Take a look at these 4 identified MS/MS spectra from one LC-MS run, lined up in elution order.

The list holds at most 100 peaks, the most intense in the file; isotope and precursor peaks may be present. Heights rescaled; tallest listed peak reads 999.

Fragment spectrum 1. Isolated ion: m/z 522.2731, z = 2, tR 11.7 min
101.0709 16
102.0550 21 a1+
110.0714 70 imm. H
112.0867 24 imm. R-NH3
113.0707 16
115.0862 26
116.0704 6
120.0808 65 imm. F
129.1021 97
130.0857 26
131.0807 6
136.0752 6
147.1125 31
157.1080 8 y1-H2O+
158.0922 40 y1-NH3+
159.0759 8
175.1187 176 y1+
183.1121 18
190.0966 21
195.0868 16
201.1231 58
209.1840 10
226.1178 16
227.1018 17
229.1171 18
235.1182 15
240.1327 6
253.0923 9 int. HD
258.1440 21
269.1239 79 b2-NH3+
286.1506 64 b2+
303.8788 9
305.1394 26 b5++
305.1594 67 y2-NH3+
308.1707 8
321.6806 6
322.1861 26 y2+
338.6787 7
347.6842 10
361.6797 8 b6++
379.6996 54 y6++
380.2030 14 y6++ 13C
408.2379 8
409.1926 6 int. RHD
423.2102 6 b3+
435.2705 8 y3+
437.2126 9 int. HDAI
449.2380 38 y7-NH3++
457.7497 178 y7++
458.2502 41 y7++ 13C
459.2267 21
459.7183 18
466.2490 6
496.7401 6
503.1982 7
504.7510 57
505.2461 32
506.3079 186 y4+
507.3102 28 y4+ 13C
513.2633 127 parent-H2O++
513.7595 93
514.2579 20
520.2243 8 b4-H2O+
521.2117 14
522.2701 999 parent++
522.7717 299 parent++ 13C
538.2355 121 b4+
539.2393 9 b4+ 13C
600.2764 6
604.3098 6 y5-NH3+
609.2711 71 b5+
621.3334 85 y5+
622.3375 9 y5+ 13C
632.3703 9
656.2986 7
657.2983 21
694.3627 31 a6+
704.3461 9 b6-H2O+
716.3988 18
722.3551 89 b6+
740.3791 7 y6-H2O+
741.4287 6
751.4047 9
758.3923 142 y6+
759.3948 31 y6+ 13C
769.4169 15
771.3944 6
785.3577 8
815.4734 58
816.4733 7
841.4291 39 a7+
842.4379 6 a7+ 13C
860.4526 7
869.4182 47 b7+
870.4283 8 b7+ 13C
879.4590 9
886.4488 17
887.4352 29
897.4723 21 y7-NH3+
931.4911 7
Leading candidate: ERHDAIFR
Confidence: 99%

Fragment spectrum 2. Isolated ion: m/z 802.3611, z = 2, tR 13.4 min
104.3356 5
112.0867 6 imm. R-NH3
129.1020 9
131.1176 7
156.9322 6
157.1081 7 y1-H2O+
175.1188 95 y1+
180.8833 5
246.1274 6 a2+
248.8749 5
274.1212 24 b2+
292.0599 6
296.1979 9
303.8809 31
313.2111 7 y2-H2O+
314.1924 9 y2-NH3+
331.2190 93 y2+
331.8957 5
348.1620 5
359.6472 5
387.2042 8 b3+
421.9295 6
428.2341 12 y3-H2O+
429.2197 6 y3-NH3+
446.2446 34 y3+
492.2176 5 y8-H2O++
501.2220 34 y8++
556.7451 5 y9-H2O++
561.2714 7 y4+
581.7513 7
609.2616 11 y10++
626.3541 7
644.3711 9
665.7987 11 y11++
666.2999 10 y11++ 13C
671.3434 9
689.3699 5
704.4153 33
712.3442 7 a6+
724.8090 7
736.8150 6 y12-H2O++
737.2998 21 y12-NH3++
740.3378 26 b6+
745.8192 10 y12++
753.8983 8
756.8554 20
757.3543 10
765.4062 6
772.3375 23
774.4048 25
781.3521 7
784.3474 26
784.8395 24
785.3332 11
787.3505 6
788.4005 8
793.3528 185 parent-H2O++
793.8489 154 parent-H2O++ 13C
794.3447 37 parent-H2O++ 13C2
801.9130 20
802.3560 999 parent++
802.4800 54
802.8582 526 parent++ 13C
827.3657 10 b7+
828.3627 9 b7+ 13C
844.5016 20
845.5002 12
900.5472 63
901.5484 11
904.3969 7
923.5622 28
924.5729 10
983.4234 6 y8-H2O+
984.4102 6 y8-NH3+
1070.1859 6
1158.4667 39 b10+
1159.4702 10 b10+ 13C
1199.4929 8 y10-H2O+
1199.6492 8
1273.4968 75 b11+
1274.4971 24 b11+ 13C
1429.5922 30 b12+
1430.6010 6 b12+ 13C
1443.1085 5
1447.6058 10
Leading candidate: LC(cam)LSEHSSEDDRR
Confidence: 99%

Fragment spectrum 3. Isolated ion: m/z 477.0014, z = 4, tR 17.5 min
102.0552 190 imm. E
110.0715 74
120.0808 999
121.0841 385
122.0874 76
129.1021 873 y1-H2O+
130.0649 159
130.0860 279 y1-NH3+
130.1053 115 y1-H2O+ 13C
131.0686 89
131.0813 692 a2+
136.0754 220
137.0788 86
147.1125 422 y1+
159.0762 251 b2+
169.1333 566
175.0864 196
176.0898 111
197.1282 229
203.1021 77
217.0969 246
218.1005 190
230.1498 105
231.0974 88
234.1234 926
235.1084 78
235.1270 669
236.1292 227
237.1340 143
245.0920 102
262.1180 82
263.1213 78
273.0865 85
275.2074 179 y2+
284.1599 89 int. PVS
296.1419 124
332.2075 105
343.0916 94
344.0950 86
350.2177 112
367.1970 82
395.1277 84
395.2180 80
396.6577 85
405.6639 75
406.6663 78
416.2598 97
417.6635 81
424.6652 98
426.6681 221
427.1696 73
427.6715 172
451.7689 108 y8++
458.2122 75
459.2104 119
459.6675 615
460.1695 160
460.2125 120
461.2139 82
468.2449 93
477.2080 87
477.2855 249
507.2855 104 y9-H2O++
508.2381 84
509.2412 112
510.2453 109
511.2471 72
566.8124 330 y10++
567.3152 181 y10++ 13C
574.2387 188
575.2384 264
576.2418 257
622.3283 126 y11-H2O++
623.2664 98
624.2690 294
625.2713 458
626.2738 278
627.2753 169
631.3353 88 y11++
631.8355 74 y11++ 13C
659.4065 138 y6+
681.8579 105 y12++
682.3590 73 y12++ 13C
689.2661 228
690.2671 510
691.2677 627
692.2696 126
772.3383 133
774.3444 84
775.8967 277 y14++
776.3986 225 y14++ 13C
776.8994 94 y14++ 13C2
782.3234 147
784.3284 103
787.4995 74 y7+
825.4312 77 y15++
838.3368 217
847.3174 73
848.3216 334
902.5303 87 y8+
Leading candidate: SAPVSTTETEDKGDVIKK
Confidence: 99%

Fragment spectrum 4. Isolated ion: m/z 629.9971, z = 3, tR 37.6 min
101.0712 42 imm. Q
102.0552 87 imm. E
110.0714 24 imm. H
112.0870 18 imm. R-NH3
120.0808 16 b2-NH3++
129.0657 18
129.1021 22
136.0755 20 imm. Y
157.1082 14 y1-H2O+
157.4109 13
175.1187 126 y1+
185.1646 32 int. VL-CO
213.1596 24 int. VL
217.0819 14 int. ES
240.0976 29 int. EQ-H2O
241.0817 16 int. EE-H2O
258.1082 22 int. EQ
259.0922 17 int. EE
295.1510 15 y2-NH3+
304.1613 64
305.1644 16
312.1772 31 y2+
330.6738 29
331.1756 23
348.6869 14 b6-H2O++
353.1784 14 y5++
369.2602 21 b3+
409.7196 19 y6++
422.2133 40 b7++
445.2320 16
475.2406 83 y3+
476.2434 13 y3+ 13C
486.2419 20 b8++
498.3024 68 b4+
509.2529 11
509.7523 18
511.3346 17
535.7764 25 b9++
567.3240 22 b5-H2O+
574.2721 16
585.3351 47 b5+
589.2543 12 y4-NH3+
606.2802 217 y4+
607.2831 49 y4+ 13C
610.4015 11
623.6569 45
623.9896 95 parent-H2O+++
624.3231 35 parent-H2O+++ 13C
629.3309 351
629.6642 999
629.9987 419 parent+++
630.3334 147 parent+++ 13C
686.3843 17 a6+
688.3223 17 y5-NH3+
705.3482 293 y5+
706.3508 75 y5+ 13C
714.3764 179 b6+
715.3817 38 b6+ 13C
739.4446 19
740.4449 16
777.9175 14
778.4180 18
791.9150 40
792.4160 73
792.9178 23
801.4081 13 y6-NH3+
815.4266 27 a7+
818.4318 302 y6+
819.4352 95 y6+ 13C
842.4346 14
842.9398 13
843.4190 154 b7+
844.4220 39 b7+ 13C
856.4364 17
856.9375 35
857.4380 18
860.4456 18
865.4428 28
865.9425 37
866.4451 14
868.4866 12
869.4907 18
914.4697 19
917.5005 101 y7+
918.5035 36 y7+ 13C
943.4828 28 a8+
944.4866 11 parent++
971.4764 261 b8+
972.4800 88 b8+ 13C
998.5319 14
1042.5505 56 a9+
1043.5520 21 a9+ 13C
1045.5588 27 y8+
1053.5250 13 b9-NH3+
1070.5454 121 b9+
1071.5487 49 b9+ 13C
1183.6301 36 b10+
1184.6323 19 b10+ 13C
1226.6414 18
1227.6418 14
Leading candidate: RVLESEEQVLVMYHR
Confidence: 99%
Probably co-isolated: RIQLVEEELDRAQER [z=3] - y2+ 304.1613, b4+ 511.3346, b5+ 610.4015, b6+ 739.4446, b7+ 868.4866

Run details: Organism(s): Homo sapiens. Enzymatic digestion was performed using trypsin. Fragmentation by HCD; spectra measured on Q Exactive.